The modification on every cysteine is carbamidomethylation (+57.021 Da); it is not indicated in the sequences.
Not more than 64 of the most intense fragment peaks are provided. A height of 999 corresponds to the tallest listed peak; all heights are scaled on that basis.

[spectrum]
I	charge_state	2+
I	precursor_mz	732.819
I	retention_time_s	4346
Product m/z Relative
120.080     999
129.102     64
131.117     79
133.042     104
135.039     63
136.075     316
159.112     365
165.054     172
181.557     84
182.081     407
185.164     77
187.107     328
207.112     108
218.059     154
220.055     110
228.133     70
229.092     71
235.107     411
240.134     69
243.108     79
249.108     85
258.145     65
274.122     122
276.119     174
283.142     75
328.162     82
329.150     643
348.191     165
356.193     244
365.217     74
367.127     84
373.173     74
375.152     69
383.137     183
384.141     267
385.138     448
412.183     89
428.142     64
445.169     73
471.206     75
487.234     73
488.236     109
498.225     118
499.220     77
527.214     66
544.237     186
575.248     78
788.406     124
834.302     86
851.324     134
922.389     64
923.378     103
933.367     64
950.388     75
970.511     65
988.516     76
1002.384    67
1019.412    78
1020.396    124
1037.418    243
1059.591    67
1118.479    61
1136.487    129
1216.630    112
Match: SVADGYSENNVFY
Estimated probability: 0.99
Modified residues: none | Explained intensity: 45% | Protein's organism: Homo sapiens | Precursor neutral mass: 1463.623 Da | Order taken from the database: S1-V2, G5-N9
Fragment assignments:
  120.08 imm. F
  136.08 imm. Y
  159.11 a2
  182.08 y1
  187.11 b2
  229.09 int. NN
  240.13 b3-H2O
  258.15 b3
  328.16 int. NNV
  329.15 y2
  373.17 b4
  412.18 b5-H2O
  445.17 int. SENN
  575.25 b6-H2O
  923.38 b9
  1019.41 b10-H2O
  1020.40 b10-NH3
  1037.42 b10
  1118.48 b11-H2O
  1136.49 b11

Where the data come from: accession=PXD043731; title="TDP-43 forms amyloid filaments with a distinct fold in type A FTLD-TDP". Taxonomy: Homo sapiens. Cleaved with chymotrypsin. Precursors were fragmented using HCD; instrument: Orbitrap Eclipse.